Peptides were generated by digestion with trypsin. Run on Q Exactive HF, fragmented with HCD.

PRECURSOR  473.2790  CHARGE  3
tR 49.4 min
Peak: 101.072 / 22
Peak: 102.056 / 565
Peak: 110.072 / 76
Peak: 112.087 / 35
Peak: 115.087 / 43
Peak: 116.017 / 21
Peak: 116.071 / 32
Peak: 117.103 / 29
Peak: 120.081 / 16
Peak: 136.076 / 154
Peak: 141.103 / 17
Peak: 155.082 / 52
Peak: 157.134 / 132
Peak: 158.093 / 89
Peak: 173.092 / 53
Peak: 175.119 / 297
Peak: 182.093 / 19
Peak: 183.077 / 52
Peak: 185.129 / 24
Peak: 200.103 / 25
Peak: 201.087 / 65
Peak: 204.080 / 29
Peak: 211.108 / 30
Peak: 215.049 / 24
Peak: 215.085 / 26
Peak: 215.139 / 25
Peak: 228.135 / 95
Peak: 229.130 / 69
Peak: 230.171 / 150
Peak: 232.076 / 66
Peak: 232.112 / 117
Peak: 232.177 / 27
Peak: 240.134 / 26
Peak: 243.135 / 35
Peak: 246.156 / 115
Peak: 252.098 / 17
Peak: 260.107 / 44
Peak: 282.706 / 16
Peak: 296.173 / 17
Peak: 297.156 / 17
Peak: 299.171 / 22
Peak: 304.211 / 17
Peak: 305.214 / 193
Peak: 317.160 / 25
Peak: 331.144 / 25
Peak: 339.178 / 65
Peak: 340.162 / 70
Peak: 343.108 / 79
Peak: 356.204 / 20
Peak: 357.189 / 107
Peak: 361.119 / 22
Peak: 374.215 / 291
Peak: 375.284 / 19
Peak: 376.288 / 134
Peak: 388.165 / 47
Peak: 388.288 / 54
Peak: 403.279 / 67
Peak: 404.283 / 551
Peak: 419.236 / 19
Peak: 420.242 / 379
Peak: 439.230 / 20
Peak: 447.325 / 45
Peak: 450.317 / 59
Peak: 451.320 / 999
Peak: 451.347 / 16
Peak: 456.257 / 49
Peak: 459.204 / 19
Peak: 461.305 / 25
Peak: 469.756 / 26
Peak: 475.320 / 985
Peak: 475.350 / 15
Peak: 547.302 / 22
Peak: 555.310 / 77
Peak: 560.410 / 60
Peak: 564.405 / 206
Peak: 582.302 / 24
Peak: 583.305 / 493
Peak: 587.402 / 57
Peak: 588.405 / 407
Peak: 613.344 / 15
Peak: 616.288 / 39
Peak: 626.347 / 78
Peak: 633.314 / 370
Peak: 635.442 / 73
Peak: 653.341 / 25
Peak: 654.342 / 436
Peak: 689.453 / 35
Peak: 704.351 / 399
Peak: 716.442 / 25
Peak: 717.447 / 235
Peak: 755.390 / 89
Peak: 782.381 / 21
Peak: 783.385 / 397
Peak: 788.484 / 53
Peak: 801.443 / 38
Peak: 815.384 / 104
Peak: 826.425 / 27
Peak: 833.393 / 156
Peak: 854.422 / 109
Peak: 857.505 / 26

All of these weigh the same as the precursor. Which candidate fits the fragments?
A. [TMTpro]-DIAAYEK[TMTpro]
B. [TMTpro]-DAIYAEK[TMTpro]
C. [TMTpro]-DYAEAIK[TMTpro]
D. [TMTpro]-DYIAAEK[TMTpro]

C
b and y ions matched in the spectrum: 2 for A, 2 for B, 9 for C and 3 for D.

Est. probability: 99%
Annotation: 451.320 y1, 564.405 y2, 282.706 y2^2+, 635.442 y3, 420.242 b1, 583.305 b2, 654.342 b3, 783.385 b4, 854.422 b5, 555.310 a2, 626.347 a3, 755.390 a4, 826.425 a5, 102.056 Imm-E, 136.076 Imm-Y, 305.214 tag ion
Looks chimeric with: [TMTpro]-VALEAC[Carbamidomethyl]VQAR, charge 3, m/z 474.27; its peaks: 175.119 y1, 246.156 y2, 374.215 y3, 475.320 b2, 588.405 b3, 633.314 y5, 704.351 y6, 717.447 b4, 788.484 b5, 833.393 y7